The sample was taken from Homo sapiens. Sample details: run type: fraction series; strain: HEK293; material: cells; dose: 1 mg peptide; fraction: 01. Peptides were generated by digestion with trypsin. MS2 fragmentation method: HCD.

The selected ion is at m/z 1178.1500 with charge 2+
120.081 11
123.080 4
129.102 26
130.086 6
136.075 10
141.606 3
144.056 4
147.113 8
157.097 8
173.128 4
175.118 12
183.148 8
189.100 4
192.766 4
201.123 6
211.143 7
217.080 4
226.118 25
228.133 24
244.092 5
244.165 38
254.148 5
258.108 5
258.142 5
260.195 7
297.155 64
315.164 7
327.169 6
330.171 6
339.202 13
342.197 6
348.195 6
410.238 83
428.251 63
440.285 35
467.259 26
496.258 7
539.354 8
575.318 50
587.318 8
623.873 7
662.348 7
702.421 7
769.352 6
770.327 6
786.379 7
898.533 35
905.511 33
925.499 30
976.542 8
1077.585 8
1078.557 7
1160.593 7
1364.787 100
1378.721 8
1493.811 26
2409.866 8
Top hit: (+43.01)-LASLFSSLEPQIQPVYVPVPK, probability 99%
Molecular formula: C111H175N25O31 | Monoisotopic mass: 2354.2886 Da | Precursor error: -1.3 ppm | Intensity explained: 73% | Cleavages seen: 14 of 20 | From protein: RNA-binding protein 34 (RBM34, P42696) | Residues: 56-76 | Taxon: Homo sapiens | Observed mass: 2354.285 Da
Matched peaks:
y12 1364.79
b4-H2O 410.24
b3-H2O 297.16
b4 428.25
b5 575.32
y2 244.17
y4 440.29
y8 898.53
int(PQIQ) 467.26
a1 129.10
y13 1493.81
int(PQ) 226.12
b2 228.13
int(PQI) 339.20
imm. F 120.08
imm. Y 136.08
y1 147.11
b1 157.10
y5 539.35
y6 702.42
b3 315.16
b6 662.35
y1-NH3 130.09
int(SL) 201.12
int(SL-CO) 173.13